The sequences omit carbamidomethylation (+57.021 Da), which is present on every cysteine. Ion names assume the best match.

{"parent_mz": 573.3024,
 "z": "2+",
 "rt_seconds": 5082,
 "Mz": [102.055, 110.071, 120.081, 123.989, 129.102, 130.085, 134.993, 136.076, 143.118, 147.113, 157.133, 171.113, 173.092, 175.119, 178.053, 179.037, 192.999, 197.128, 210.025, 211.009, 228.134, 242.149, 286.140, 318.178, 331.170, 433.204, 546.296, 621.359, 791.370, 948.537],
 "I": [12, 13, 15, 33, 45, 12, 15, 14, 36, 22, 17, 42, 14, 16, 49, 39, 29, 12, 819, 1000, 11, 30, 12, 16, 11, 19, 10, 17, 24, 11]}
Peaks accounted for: 129.102 y_1-H2O, 130.085 y_1-NH3, 143.118 a_2, 147.113 y_1, 171.113 b_2, 242.149 b_3, 318.178 y_3, 433.204 y_4, 791.370 y_7
Proposed sequence: GLAINMIDGNK 90%
Theoretical neutral mass: 1144.5910 Da
Share of listed intensity explained: 10%
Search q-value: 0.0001

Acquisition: The biological material was derived from Dreissena rostriformis bugensis. Recorded for this sample: material: digestive gland. Proteins were proteolysed with trypsin. Run on Q Exactive HF-X.